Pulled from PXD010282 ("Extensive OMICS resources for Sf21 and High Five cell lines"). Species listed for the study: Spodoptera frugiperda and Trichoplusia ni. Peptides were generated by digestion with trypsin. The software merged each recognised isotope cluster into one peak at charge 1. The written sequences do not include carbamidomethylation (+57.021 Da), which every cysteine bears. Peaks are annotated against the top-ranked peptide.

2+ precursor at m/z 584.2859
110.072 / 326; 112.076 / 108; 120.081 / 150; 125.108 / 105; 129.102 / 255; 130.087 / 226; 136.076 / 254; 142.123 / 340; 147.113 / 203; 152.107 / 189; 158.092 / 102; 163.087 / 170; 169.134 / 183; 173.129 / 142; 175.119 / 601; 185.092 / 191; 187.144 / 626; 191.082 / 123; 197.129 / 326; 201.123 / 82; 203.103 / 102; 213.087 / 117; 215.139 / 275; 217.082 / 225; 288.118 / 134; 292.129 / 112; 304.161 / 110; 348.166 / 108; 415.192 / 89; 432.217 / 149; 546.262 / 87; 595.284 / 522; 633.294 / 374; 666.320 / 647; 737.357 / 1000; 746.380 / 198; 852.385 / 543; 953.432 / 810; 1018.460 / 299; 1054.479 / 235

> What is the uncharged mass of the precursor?
It is 1166.557 Da, since (m/z − 1.00728) × 2 gives that value.

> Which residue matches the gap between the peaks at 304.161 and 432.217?
The gap equals 128.056 and corresponds to glutamine (Q), which has a residue mass of 128.059.

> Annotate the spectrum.
136.076 [Y immonium] | 158.092 [y1-NH3] | 175.119 [y1] | 185.092 [internal TT-H2O] | 187.144 [a2] | 197.129 [b2-H2O] | 203.103 [internal TT] | 215.139 [b2] | 217.082 [internal TD] | 288.118 [internal TDA] | 292.129 [internal YQ] | 304.161 [y2] | 415.192 [y3-NH3] | 432.217 [y3] | 595.284 [y4] | 666.320 [y5] | 737.357 [y6] | 852.385 [y7] | 953.432 [y8] | 1054.479 [y9]

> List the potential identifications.
LTTDAAYQER
Confidence: 0.99